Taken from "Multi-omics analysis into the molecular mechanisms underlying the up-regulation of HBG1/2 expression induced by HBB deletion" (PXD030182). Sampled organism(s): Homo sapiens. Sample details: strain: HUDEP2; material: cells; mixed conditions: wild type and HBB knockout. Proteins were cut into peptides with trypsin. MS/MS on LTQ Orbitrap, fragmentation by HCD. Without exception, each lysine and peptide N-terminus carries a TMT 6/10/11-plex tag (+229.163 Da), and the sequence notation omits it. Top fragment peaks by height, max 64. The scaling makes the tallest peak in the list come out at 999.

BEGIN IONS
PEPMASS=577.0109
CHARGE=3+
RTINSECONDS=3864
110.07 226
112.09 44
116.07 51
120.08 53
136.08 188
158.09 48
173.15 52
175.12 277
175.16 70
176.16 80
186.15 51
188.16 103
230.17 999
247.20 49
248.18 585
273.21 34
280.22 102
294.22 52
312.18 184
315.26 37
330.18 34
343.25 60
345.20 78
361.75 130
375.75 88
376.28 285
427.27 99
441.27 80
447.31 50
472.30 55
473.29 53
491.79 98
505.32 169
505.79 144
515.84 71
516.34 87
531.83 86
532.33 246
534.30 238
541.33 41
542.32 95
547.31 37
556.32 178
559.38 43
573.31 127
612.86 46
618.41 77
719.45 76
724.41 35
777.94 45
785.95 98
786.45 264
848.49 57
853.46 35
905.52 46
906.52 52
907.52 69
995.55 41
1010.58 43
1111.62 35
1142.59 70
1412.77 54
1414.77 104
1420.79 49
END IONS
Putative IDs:
1) KYMETIEK (prob. 99%)
PTMs: only the fixed ones
Chemical formula: C70[13C]12H136N13[15N]3O21S
Explained intensity: 36%
Cleavages seen: 7 of 7
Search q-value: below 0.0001
Measured neutral mass: 1728.011 Da
Residues whose order the peaks leave open: none
Matched peaks: 376.28 (y1), 505.32 (y2), 618.41 (y3), 719.45 (y4), 848.49 (y5), 1142.59 (y7), 294.22 (b1^2), 375.75 (b2^2), 441.27 (b3^2), 1010.58 (b4), 505.79 (b4^2), 1111.62 (b5), 556.32 (b5^2), 612.86 (b6^2), 547.31 (b5-18^2), 136.08 (immonium Y), 230.17 (tag ion)